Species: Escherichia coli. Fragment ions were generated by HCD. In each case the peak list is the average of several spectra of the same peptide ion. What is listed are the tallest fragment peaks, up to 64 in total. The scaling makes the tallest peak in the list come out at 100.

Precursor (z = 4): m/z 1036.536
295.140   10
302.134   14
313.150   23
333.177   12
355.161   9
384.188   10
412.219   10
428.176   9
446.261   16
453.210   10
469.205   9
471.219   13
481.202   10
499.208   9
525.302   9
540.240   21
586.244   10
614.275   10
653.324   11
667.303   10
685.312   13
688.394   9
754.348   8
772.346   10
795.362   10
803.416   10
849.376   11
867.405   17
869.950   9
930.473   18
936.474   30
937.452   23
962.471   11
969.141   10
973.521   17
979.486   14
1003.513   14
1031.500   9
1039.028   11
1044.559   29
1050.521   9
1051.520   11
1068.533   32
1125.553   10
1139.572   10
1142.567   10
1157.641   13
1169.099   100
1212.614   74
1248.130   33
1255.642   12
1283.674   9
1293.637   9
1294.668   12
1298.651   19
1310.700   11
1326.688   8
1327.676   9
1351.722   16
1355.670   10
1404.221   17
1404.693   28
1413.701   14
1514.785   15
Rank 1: SALGTLNEQDLLALNNALSKPVSTNPENVAPQTPEQNAIA
Confidence: weak
Alternative assignments: none
Annotated peaks:
y10: 1068.533
b12: 1255.642
y10-NH3: 1051.520
y11: 1139.572
b11: 1142.567
b5-H2O: 412.219
b11-NH3: 1125.553
b13 isotope: 1327.676
b6-H2O: 525.302
y10-H2O: 1050.521
b13: 1326.688